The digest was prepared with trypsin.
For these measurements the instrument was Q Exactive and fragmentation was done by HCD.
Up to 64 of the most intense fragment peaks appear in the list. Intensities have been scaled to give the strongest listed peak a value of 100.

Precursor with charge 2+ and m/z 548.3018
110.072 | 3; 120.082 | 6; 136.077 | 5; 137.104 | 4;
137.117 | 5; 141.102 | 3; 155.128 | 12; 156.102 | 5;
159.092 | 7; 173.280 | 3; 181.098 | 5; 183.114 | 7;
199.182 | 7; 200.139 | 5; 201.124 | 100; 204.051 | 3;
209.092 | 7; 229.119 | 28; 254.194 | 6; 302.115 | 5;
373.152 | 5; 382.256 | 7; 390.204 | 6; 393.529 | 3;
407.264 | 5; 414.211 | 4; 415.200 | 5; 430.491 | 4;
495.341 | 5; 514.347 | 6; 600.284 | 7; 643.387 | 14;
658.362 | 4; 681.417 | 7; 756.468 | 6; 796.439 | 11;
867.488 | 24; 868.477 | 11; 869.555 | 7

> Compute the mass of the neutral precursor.
The calculation (m/z − 1.00728) × 2 returns 1094.589 Da.

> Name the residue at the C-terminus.
Lysine, written K.

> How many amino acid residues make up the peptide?
Residue count: 9.

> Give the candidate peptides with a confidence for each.
1. DLADWLNIK(+8.01), probability 0.99

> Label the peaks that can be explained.
y1-H2O 137.12, y1 155.13, imm. W 159.09, a2 201.12, b2 229.12, internal-DW 302.12, internal-ADW 373.15, y3 382.26, internal-DWL 415.20, y4 495.34, y5 681.42, y6 796.44, y7 867.49

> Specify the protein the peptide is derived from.
Activating signal cointegrator 1 complex subunit 3 (ASCC3, Q8N3C0), residues 1498 to 1506.

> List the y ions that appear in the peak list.
y1, y3, y4, y5, y6 and y7.